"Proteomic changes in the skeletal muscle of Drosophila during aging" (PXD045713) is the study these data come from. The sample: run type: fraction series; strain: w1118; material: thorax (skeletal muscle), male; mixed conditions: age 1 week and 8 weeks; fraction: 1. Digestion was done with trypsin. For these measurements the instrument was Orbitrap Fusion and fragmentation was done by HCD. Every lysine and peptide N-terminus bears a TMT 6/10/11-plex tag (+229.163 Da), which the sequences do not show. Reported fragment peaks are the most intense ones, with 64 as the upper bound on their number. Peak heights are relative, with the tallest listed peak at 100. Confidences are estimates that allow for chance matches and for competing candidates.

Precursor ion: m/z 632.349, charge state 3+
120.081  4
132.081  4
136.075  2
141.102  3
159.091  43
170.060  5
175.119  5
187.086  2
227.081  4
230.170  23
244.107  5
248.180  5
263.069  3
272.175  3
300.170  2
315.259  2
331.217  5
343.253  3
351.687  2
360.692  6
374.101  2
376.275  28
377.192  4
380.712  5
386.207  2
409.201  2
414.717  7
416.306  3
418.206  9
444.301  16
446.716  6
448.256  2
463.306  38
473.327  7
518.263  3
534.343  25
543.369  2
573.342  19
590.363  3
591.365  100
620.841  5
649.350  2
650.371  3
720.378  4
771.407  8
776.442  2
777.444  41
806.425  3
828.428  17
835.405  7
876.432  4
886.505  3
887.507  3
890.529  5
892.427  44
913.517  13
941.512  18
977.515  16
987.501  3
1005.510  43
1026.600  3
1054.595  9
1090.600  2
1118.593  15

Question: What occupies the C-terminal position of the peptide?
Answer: Residue: lysine (K).

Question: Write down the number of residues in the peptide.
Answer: It has 13 residues.

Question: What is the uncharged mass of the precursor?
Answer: The calculation (m/z − 1.00728) × 3 returns 1894.025 Da.

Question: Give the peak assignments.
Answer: 376.275 [y1 +K] | 463.306 [y2 +S] | 534.343 [y3 +A] | 591.365 [y4 +G] | 777.444 [y5 +W] | 890.529 [y6 +L] | 331.217 [b1 +T] | 444.301 [b2 +I] | 573.342 [b3 +E] | 720.378 [b4 +M[Oxidation]] | 835.405 [b5 +D] | 892.427 [b6 +G] | 1005.510 [b7 +L] | 1118.593 [b8 +L] | 380.712 [y5-NH3(2+)] | 771.407 [b5-CH4SO] | 828.428 [b6-CH4SO] | 941.512 [b7-CH4SO] | 987.501 [b7-H2O] | 1054.595 [b8-CH4SO] | 416.306 [a2] | 977.515 [a7] | 1090.600 [a8] | 244.107 [int. WG] | 263.069 [int. M[Oxidation]D] | 272.175 [int. LW-CO] | 300.170 [int. LW] | 159.091 [imm. W] | 230.170 [whole tag]

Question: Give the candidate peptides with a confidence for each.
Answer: TIEM[Oxidation]DGLLWGASK (0.99)

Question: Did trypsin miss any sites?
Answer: No.